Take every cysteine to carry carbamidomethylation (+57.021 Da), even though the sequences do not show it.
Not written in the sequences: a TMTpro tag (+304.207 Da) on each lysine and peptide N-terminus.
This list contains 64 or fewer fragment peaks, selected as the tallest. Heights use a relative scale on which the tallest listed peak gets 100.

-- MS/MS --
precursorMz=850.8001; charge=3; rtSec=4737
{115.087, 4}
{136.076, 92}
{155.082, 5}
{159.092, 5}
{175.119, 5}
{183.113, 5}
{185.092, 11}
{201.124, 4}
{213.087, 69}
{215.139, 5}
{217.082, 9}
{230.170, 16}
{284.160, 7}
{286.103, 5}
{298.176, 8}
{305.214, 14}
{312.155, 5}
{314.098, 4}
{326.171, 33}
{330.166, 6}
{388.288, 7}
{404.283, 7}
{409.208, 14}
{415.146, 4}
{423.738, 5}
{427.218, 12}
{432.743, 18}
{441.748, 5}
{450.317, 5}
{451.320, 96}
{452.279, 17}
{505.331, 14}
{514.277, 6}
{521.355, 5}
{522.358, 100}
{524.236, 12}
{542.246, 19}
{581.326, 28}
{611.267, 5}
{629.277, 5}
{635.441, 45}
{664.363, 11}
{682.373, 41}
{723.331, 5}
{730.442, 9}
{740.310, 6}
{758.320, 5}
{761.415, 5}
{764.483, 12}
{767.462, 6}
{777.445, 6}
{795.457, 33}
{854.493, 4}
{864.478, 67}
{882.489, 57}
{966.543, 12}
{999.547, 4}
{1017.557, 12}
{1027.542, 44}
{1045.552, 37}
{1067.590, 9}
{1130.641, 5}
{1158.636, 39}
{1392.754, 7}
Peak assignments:
136.076  Y immonium
183.113  LS-H2O internal
185.092  PD-CO internal
201.124  LS internal
213.087  PD internal
215.139  TL internal
217.082  TD internal
305.214  intact tag
312.155  DLT-H2O internal
326.171  LPD internal
330.166  DLT internal
427.218  PDLT internal
451.320  y1
452.279  b1
505.331  y2-NH3
522.358  y2
542.246  PDLTD internal
581.326  b2
629.277  PDLTDS internal
635.441  y3
664.363  b3-H2O
682.373  b3
764.483  y4
767.462  a4
777.445  b4-H2O
795.457  b4
854.493  a5
864.478  b5-H2O
882.489  b5
966.543  y6
1017.557  a6
1027.542  b6-H2O
1045.552  b6
1067.590  y7
1130.641  a7
1158.636  b7
1392.754  y10
Rank 1: FETLSYLPDLTDSELAK
Confidence in the match: 0.99
Modified residues: only the fixed ones; Precursor mass error: +0.9 ppm; Matched intensity: 84%; Bonds covered: 13 of 16; Neutral mass: 2549.378 Da

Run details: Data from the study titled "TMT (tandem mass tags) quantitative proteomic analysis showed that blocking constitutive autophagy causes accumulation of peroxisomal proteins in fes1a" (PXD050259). In terms of species, the sample is from Arabidopsis thaliana. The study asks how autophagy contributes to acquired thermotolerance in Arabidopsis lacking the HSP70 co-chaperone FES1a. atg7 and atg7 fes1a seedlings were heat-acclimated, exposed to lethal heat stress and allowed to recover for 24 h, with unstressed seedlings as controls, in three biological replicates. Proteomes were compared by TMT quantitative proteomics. The sample: material: seedlings; medium: MS solid medium. Digested with trypsin. Fragment spectra were generated by HCD and measured on Q Exactive HF.